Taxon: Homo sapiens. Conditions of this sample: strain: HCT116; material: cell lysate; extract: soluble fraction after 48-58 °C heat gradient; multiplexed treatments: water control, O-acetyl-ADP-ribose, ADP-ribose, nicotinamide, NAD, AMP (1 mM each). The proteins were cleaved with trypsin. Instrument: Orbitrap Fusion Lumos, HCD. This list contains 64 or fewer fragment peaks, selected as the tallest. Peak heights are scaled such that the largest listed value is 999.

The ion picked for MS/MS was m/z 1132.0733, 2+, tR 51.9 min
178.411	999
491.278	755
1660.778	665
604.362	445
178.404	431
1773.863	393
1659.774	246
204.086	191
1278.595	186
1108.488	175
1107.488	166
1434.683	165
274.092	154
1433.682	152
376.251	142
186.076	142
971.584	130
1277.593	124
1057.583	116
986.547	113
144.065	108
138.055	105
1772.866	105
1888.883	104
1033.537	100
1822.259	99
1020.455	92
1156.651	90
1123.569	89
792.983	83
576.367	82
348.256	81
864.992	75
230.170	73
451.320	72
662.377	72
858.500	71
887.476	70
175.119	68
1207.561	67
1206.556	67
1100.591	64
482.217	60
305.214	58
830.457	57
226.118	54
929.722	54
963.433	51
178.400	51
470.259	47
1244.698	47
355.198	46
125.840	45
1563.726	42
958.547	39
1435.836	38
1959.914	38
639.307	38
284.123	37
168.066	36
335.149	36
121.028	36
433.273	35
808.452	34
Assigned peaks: 175.119 is y1, 335.149 is y2, 482.217 is y3, 963.433 is y8, 1020.455 is y9, 1107.488 is y10, 1206.556 is y11, 1277.593 is y12, 1433.682 is y14, 1659.774 is y16, 1772.866 is y17, 376.251 is b1, 491.278 is b2, 604.362 is b3, 830.457 is b5, 887.476 is b6, 986.547 is b7, 1057.583 is b8, 1156.651 is b9, 348.256 is a1, 576.367 is a3, 958.547 is a7, 284.123 is internal PEG, 305.214 is intact tag, 1108.488 is y10 13C, 1207.561 is y11 13C, 1278.595 is y12 13C, 1434.683 is y14 13C
Leading candidate: [TMTpro]-ADLPEGVAVSGPSPAEFC[Carbamidomethyl]R (99%)
Modifications: a TMTpro tag on the N-terminus and carbamidomethylation on C18 | Monoisotopic mass: 2262.1275 Da | Error: +2.0 ppm | Backbone bonds with an ion: 13 of 18 | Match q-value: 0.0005 | Protein: Mitochondrial Rho GTPase 2 (RHOT2, Q8IXI1)